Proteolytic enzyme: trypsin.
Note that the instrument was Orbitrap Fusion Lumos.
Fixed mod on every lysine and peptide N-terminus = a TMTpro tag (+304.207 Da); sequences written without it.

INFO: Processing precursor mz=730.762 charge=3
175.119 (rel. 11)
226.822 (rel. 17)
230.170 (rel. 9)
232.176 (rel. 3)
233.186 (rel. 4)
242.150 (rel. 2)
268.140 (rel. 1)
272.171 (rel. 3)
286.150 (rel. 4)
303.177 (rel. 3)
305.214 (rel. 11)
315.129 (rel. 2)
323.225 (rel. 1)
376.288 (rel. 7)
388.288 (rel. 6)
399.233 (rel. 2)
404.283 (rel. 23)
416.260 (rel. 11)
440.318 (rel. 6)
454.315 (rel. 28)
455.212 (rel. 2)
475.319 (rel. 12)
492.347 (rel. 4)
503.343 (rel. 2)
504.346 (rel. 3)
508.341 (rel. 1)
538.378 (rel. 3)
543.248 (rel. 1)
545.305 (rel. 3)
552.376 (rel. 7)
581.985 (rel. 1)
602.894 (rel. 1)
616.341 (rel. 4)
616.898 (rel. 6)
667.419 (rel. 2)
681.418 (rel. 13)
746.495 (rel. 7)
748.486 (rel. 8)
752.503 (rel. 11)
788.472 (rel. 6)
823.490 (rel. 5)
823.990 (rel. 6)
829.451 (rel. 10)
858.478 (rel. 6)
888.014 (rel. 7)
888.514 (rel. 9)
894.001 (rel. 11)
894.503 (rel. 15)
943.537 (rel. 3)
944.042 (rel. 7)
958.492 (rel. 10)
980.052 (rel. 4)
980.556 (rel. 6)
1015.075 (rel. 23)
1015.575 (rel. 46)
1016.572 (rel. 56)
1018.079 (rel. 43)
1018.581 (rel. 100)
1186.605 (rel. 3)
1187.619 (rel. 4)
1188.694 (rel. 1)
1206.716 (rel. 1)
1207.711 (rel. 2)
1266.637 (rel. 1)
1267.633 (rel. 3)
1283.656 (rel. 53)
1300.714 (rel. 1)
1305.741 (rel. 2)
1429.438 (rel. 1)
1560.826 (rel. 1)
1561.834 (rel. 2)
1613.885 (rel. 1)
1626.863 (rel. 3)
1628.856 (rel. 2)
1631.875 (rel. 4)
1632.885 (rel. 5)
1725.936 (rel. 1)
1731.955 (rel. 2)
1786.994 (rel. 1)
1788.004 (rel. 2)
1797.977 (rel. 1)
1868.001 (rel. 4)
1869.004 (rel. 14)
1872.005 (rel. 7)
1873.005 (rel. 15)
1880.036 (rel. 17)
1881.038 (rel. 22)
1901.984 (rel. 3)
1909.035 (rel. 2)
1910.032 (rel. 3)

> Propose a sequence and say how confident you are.
VAKPVEEVNAEIQR (99%)

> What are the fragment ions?
175.119 y_1; 286.150 y_2-NH3; 303.177 y_2; 305.214 intact tag; 315.129 internal NAE; 376.288 a_1; 399.233 y_3-NH3; 404.283 b_1; 416.260 y_3; 454.315 b_3²⁺; 455.212 internal PVEE; 475.319 b_2; 545.305 y_4; 552.376 b_5²⁺; 616.341 y_5; 616.898 b_6²⁺; 681.418 b_7²⁺; 823.490 b_10²⁺; 823.990 b_10²⁺ isotope; 829.451 y_7; 858.478 y_12²⁺; 888.014 b_11²⁺; 888.514 b_11²⁺ isotope; 894.001 y_13²⁺; 894.503 y_13²⁺ isotope; 958.492 y_8; 1186.605 y_10; 1187.619 y_10 isotope; 1266.637 y_11-NH3; 1283.656 y_11; 1786.994 y_13; 1788.004 y_13 isotope

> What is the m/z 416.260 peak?
m/z 416.260 corresponds to y_3, i.e. the last 3 residues (IQR), charge 1+.

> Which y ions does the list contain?
y1, y2, y3, y4, y5, y7, y8, y10, y11, y12 and y13.